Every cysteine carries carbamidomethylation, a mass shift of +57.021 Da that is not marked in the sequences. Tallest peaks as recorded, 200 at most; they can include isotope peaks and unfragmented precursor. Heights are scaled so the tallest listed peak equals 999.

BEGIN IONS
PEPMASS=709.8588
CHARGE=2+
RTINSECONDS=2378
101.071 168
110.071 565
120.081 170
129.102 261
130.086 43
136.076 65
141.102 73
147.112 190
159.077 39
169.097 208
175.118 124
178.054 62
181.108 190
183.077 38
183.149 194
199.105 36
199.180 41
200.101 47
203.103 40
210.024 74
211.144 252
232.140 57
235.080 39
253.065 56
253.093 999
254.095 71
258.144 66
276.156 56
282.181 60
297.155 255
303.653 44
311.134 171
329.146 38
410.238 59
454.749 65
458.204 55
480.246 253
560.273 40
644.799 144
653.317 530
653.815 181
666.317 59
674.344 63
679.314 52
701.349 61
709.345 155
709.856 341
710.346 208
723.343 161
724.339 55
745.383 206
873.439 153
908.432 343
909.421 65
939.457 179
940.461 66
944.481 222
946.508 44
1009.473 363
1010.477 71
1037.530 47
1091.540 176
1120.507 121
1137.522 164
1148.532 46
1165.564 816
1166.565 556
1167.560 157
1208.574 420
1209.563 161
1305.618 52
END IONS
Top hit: LPAQTGQGWGFEK - high, 99%
Molecular formula: C65H95N17O19 | Monoisotopic mass: 1417.6990 Da | Error: +2.8 ppm | Explained intensity: 49% | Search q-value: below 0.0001 | Taxon: Amycolatopsis mediterranei | Order taken from the database: G6-Q7, G10-F11
Peak identities:
mz,ion
101.071,imm Q
120.081,imm F
129.102,y1-H2O
130.086,y1-NH3
141.102,internal PA-CO
147.112,y1
159.077,internal TG
169.097,internal PA
183.149,a2
200.101,internal AQ
211.144,b2
258.144,y2-H2O
276.156,y2
282.181,b3
297.155,internal PAQ
410.238,b4
480.246,y4
560.273,y10-H2O^2
644.799,y12-NH3^2
653.317,y12^2
653.815,y12^2 iso1
666.317,y5
701.349,precursor-NH3^2
709.856,precursor^2
723.343,y6
908.432,y8
939.457,b9
940.461,b9 iso1
1009.473,y9
1010.477,y9 iso1
1120.507,y10-NH3
1137.522,y10
1208.574,y11
1305.618,y12

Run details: Source species: Amycolatopsis mediterranei S699. Sample conditions: material: cells. Cleavage enzyme: trypsin. The instrument in this experiment was Q Exactive.